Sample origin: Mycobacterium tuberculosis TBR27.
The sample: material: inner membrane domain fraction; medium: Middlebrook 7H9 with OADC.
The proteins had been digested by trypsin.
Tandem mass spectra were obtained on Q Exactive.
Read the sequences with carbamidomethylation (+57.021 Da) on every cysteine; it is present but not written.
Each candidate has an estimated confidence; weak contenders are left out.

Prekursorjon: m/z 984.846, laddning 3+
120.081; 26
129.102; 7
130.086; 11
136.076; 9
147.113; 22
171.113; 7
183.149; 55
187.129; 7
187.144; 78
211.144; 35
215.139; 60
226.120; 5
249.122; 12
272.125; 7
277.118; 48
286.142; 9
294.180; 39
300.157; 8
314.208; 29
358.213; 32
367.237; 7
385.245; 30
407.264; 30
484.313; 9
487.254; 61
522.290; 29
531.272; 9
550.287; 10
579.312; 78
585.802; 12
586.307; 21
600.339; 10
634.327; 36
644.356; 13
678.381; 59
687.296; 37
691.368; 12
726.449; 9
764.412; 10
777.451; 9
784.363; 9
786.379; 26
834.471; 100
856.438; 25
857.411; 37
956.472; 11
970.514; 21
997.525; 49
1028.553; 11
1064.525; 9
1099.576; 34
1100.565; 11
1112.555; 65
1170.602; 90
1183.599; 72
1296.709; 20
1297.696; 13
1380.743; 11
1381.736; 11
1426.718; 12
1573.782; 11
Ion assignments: y1 147.113, y2 294.180, y3 407.264, y4 522.290, y5 579.312, y6 678.381, y7 777.451, y8 834.471, y9 997.525, y10 1112.555, y11 1183.599, b2 215.139, b3 314.208, b4 385.245, b5 484.313, b7 726.449, b9 970.514, b10 1099.576, b10++ 550.287, b11 1170.602, b11++ 585.802, b12++ 634.327, b13 1380.743, b14++ 764.412, y1-H2O 129.102, y1-NH3 130.086, b4-H2O 367.237, a2 187.144, VA internal 171.113, PI-CO internal 183.149, PI internal 211.144, FE-CO internal 249.122, VGD internal 272.125, FE internal 277.118, GDL internal 286.142, IAD internal 300.157, PIF internal 358.213, PIFE internal 487.254, PIFEI internal 600.339, imm. F 120.081, imm. Y 136.076, b10 13C 1100.565, b13 13C 1381.736
First choice: TIVAVNKDEEAPIFEIADYGVVGDLFK 99%
Modifications: none; Molecular formula: C136H210N30O43; Calculated mass: 2951.5168 Da; Cleavages seen: 22 of 26; Taxon: Mycobacterium tuberculosis; Precursor neutral mass: 2951.516 Da; Stretches of unproven order: T1-I2, N6-K7, D8-E9, E15-I16